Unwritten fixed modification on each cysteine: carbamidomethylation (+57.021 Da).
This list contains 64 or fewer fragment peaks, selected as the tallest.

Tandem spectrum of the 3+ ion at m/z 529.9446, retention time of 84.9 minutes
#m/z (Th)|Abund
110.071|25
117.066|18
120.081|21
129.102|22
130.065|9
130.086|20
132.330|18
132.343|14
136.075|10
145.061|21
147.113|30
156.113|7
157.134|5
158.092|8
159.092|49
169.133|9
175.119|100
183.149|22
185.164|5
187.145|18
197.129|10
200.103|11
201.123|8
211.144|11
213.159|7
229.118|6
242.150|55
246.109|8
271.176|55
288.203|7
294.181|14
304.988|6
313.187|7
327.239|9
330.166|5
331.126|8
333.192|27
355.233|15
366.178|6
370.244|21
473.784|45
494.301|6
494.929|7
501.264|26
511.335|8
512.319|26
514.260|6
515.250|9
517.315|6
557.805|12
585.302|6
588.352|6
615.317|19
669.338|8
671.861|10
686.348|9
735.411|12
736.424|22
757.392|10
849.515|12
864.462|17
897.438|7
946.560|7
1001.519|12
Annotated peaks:
147.113,y1 +K
333.192,y2 +W
517.315,y4 +AL
588.352,y5 +A
864.462,y7 +EF
1001.519,y8 +H
501.264,y8++
557.805,y9++ +I
615.317,y10++ +D
671.861,y11++ +I
145.061,b2 +SG
246.109,b3 +T
129.102,y1-H2O
130.086,y1-NH3
117.066,a2
330.166,TID internal
366.178,DIH internal
110.071,Imm-H
120.081,Imm-F
159.092,Imm-W
Top hit: SGTIDIHEFAALWK (prob. 0.99)
Modifications: none | Chemical formula: C74H110N18O21 | Mass error: +1.7 ppm | Bonds covered: 10 of 13 | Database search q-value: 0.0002 | Residues whose order the peaks leave open: S1-G2, E8-F9, A11-L12

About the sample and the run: The peptides result from digestion with trypsin. The measurements used Q Exactive HF-X as the mass spectrometer and HCD for fragmentation.